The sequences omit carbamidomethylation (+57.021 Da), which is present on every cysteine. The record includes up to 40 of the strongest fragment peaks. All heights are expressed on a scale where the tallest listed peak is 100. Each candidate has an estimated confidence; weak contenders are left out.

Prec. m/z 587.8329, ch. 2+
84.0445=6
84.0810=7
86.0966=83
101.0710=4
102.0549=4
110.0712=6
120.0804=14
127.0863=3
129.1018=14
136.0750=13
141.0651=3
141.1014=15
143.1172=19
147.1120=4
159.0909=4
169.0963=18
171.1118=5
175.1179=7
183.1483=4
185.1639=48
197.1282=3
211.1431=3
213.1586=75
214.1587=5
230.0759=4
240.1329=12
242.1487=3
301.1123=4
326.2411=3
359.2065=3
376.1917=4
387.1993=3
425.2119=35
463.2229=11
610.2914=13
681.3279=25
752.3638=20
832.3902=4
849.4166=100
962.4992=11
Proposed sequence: LVIPAAFSGGSR - almost certain
Formula: C53H87N15O15
Calculated mass: 1173.6506 Da
Precursor error: +0.5 ppm
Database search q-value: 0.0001
From protein: Uncharacterized protein (PHATRDRAFT_42911, B7FQ00)
Residues whose order the peaks leave open: L1-V2, G9-S11
Labelled peaks:
L/I immonium: 86.0966
F immonium: 120.0804
internal PA-CO: 141.1014
internal PA: 169.0963
y1: 175.1179
internal IP-CO: 183.1483
a2: 185.1639
internal IP: 211.1431
b2: 213.1586
internal PAA: 240.1329
b3: 326.2411
y4: 376.1917
internal PAAF: 387.1993
y9++: 425.2119
y5: 463.2229
y6: 610.2914
y7: 681.3279
y8: 752.3638
y9-NH3: 832.3902
y9: 849.4166
y10: 962.4992

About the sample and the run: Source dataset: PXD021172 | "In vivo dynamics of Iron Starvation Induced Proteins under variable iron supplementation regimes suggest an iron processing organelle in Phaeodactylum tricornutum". The biological material was derived from Phaeodactylum tricornutum. Sample conditions: material: cells. Protease: trypsin. Spectra from Q Exactive Plus.